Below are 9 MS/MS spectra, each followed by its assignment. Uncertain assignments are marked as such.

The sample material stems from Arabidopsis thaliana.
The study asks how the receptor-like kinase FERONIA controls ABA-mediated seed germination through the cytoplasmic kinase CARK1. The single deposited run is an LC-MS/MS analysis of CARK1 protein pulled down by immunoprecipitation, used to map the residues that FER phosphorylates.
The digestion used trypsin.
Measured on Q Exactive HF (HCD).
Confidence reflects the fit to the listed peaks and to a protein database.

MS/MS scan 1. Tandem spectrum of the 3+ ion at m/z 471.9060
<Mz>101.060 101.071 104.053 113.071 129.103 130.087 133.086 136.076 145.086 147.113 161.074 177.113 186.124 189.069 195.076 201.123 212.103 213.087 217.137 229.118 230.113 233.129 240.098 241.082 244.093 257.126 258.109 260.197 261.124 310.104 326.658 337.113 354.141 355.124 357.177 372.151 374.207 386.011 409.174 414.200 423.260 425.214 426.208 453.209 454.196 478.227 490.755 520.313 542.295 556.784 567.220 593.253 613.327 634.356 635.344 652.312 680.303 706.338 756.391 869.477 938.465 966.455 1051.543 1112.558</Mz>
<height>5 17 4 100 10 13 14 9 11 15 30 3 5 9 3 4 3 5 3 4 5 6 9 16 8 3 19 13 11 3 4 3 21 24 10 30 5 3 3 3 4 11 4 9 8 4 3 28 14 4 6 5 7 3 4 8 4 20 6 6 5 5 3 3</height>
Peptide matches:
  GMLDQIVDPYLK with a sodium ion in place of a proton (+21.982 Da); the site is not settled (confidence 0.90)
Fragment annotation: [(101.071, "imm. Q"), (104.053, "imm. M"), (129.103, "y1-H2O"), (130.087, "y1-NH3"), (136.076, "imm. Y"), (147.113, "y1"), (161.074, "a2"), (189.069, "b2"), (260.197, "y2"), (357.177, "internal LDQ"), (374.207, "internal PYL"), (423.260, "y3"), (478.227, "internal QIVD[Cation:Na]"), (490.755, "y8-NH3++"), (520.313, "y4"), (556.784, "y9++"), (613.327, "y10++"), (756.391, "y6"), (869.477, "y7"), (1112.558, "y9")]

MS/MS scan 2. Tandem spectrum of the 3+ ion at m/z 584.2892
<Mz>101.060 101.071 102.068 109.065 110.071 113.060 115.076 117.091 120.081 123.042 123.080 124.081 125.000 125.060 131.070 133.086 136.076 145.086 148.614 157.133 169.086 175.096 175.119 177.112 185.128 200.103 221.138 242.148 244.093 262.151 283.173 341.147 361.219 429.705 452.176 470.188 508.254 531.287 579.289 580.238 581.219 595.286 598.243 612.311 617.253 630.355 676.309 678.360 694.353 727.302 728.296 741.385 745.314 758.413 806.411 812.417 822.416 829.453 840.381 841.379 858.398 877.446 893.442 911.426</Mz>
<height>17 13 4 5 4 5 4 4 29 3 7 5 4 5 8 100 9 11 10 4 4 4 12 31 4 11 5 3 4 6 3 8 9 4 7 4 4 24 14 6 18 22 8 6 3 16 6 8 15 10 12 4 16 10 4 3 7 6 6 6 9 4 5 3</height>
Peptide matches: no confident match

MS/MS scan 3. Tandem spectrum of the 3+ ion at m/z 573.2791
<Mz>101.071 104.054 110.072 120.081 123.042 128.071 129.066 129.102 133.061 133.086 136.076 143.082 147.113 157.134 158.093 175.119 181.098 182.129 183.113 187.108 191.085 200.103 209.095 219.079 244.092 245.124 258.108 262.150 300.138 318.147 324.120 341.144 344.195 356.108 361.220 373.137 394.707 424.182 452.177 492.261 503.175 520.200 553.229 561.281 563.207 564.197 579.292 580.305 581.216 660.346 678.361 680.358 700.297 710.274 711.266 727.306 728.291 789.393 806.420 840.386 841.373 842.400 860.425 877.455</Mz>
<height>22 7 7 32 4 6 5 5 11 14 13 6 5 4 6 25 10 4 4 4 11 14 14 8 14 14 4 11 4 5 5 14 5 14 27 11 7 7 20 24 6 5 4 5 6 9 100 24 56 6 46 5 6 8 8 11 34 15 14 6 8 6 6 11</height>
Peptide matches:
  QPDQ[Ammonia-loss]EFLAQVSMVSR (confidence 0.65)
  Q[Ammonia-loss]PDQEFLAQVSMVSR (confidence 0.05)
Same sequence; the site is what is uncertain.
Fragment annotation, assuming the first: [(101.071, "a1"), (104.054, "imm. M"), (120.081, "imm. F"), (158.093, "y1-NH3"), (175.119, "y1"), (187.108, "internal VS"), (191.085, "internal SM-CO"), (200.103, "internal AQ"), (209.095, "b2-NH3"), (219.079, "internal SM"), (245.124, "y2-NH3"), (262.150, "y2"), (300.138, "internal VSM-H2O"), (318.147, "internal VSM"), (324.120, "b3-NH3"), (341.144, "b3"), (344.195, "y3-NH3"), (356.108, "internal DQ[Ammonia-loss]E"), (361.220, "y3"), (394.707, "y7-H2O++"), (424.182, "a4"), (452.177, "b4"), (492.261, "y4"), (503.175, "internal DQ[Ammonia-loss]EF"), (553.229, "a5"), (561.281, "y5-H2O"), (563.207, "b5-H2O"), (564.197, "b5-NH3"), (579.292, "y5"), (581.216, "b5"), (660.346, "y6-H2O"), (678.361, "y6"), (700.297, "a6"), (710.274, "b6-H2O"), (711.266, "b6-NH3"), (728.291, "b6"), (789.393, "y7-NH3"), (806.420, "y7"), (841.373, "b7"), (860.425, "y8-NH3"), (877.455, "y8")]

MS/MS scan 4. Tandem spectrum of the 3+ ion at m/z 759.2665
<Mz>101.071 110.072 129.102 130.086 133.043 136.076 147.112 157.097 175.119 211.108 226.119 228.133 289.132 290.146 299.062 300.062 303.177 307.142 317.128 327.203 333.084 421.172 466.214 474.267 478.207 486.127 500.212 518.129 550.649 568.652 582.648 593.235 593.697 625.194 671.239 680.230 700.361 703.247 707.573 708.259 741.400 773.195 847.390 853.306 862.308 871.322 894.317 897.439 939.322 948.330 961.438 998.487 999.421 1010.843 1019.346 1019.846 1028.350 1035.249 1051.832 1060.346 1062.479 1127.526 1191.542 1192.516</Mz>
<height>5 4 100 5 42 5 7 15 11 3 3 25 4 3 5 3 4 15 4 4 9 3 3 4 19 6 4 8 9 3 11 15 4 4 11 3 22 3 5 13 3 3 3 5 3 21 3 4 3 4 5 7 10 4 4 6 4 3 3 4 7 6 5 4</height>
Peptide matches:
  GVC[Carbamidomethyl]GDMDM[Oxidation]DEIKYDDGNC[Carbamidomethyl]K + a calcium ion in place of two protons (+37.947 Da) (site open) (confidence 0.60)
  GVC[Carbamidomethyl]GDM[Oxidation]DMDEIKYDDGNC[Carbamidomethyl]K, carrying a calcium ion in place of two protons (+37.947 Da) at an undetermined site (confidence 0.30)
Same sequence; the site is what is uncertain.
Fragment annotation, assuming the first: [(129.102, "a2"), (130.086, "y1-NH3"), (133.043, "imm. C(cam)"), (136.076, "imm. Y"), (147.112, "y1"), (157.097, "b2"), (289.132, "a3"), (307.142, "y2"), (317.128, "b3"), (333.084, "internal C[Carbamidomethyl]GD"), (478.207, "y4"), (500.212, "y8++"), (593.235, "y5"), (703.247, "b12++"), (708.259, "y6"), (773.195, "b7"), (853.306, "y7-H2O"), (862.308, "y14-CH4SO++"), (871.322, "y7"), (894.317, "y14++"), (999.421, "y8"), (1028.350, "y17-CH4SO++"), (1035.249, "b9"), (1051.832, "y17-NH3++"), (1060.346, "y17++")]

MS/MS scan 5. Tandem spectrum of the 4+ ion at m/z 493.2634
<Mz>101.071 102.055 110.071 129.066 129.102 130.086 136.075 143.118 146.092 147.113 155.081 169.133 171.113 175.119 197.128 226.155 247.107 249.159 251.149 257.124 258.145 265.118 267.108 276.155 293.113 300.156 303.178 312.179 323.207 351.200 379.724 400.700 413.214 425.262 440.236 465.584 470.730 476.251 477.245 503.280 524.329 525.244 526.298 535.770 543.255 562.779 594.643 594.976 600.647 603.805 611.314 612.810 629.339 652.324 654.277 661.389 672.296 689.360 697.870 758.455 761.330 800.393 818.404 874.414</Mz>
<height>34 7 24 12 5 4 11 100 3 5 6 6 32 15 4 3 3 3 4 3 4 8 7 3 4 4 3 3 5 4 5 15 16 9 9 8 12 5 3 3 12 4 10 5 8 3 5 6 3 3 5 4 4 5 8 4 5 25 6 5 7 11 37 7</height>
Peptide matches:
  GLEYLHEK[Carbamidomethyl]ANPHVIHR (confidence 0.50)
  GLEYLH[Carbamidomethyl]EKANPHVIHR (confidence 0.15)
  GLEYLHE[Carbamidomethyl]KANPHVIHR (confidence 0.10)
Same sequence; the site is what is uncertain.
Fragment annotation, assuming the first: [(102.055, "imm. E"), (110.071, "imm. H"), (136.075, "imm. Y"), (143.118, "a2"), (171.113, "b2"), (175.119, "y1"), (251.149, "internal LH"), (265.118, "internal EY-CO"), (267.108, "internal HE"), (293.113, "internal EY"), (300.156, "b3"), (312.179, "y2"), (379.724, "y6++"), (425.262, "y3"), (465.584, "y11+++"), (503.280, "y12+++"), (524.329, "y4"), (543.255, "internal EYLH"), (600.647, "y14+++"), (629.339, "y10++"), (661.389, "y5"), (689.360, "y11-NH3++"), (697.870, "y11++")]

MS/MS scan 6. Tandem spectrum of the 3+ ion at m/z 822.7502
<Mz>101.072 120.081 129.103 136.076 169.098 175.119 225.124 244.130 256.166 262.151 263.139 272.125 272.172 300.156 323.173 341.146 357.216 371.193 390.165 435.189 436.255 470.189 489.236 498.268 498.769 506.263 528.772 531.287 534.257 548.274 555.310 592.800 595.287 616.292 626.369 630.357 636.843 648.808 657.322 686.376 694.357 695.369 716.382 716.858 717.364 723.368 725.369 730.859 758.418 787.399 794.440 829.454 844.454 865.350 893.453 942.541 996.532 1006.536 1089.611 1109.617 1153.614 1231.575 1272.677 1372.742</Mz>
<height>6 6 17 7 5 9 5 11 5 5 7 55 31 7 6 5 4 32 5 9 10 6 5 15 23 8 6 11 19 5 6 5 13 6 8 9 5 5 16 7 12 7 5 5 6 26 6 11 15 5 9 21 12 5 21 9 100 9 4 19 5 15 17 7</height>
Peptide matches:
  KLDSSK[Carbamidomethyl]QPDQEFLAQVSM[Oxidation]VSR (confidence 0.70)
Fragment annotation: [(101.072, "imm. Q"), (120.081, "imm. F"), (175.119, "y1"), (262.151, "y2"), (341.146, "internal QPD"), (357.216, "b3"), (470.189, "internal PDQE"), (498.268, "internal SK[Carbamidomethyl]QP"), (528.772, "b9++"), (531.287, "y5-CH4SO"), (592.800, "b10++"), (595.287, "y5"), (630.357, "y6-CH4SO"), (648.808, "b11-NH3++"), (657.322, "b11++"), (694.357, "y6"), (730.859, "b12++"), (758.418, "y7-CH4SO"), (787.399, "b13++"), (829.454, "y8-CH4SO"), (844.454, "b7"), (893.453, "y8"), (942.541, "y9-CH4SO"), (1006.536, "y9"), (1089.611, "y10-CH4SO"), (1153.614, "y10")]

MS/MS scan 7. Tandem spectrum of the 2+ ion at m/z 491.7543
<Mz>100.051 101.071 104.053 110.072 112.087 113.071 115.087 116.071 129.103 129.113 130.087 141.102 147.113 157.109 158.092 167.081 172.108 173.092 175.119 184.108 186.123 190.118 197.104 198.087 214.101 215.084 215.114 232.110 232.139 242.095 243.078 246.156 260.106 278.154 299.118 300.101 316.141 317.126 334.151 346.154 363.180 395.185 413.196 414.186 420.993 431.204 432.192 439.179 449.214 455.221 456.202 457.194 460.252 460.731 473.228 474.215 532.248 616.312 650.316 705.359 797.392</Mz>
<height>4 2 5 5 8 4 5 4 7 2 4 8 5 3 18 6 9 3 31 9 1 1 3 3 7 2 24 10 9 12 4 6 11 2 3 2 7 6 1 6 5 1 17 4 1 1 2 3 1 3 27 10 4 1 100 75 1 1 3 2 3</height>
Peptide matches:
  K[Carbamidomethyl]FAETAMK (confidence 0.40)
Fragment annotation: [(104.053, "imm. M"), (129.103, "y1-H2O"), (130.087, "y1-NH3"), (147.113, "y1"), (278.154, "y2"), (616.312, "b5-H2O"), (650.316, "y6"), (705.359, "b6"), (797.392, "y7")]

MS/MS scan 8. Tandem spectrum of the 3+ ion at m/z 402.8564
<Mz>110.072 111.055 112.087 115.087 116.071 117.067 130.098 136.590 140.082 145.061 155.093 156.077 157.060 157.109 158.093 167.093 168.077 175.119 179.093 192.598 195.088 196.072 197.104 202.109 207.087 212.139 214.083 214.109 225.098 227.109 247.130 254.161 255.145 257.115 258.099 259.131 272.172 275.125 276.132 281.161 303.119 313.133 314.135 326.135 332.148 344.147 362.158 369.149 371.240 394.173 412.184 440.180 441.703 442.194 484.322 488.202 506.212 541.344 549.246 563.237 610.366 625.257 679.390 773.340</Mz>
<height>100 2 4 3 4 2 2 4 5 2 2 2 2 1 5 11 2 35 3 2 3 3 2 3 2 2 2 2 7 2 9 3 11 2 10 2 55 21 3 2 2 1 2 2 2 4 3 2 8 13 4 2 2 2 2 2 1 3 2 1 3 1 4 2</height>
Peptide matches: no peptide assigned

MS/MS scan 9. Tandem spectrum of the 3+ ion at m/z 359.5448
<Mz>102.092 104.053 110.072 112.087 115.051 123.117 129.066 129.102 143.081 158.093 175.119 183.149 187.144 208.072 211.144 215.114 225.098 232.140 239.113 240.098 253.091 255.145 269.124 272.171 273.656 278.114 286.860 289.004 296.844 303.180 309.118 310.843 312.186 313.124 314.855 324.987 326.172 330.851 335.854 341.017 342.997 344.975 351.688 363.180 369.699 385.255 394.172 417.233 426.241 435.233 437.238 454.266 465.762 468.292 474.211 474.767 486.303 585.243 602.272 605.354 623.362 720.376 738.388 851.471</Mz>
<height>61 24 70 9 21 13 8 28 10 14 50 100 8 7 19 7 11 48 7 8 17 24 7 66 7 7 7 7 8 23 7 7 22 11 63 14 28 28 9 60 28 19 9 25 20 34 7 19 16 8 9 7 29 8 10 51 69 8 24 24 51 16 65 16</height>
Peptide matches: not identified